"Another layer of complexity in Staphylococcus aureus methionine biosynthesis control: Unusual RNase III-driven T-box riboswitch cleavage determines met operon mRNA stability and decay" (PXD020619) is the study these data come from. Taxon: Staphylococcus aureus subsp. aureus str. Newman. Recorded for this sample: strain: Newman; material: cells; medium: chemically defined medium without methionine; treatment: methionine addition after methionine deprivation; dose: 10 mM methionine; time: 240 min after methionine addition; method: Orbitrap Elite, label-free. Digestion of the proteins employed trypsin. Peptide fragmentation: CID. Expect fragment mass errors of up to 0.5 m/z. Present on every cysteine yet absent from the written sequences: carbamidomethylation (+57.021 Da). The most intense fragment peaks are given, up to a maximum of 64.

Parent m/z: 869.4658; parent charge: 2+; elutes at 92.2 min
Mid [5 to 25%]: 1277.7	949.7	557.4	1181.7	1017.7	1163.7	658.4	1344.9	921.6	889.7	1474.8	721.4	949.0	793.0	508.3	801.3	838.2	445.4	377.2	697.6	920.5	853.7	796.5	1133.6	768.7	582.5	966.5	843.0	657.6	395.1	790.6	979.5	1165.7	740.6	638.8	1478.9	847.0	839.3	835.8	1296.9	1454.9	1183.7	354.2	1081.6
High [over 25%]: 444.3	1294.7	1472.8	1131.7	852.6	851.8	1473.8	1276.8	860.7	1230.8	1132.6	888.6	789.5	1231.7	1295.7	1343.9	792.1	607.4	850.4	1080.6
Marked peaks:
444.3 → y4
557.4 → y5
658.4 → y6
789.5 → y7
888.6 → y8
1017.7 → y9
1131.7 → y10
1230.8 → y11
1343.9 → y12
1472.8 → y13
801.3 → y14^2
508.3 → b4
607.4 → b5
721.4 → b6
850.4 → b7
1080.6 → b9
1181.7 → b10
1294.7 → b11
796.5 → b14^2
1454.9 → y13-H2O
377.2 → b3-H2O
921.6 → a8
860.7 → precursor-H2O^2
445.4 → y4+i
790.6 → y7+i
889.7 → y8+i
1081.6 → b9+i
1132.6 → y10+i
1231.7 → y11+i
1295.7 → b11+i
1344.9 → y12+i
1473.8 → y13+i
Best match: HQELVNEVMTLPSIK, 0.99
Formula: C76H128N20O24S; Mass error: +2.3 ppm; Protein: Uncharacterized protein (NWMN_1190, A0A0H3K7T8); Location: 198-212; Precursor neutral mass: 1736.917 Da; Order not fixed by the main ion series: P12-I14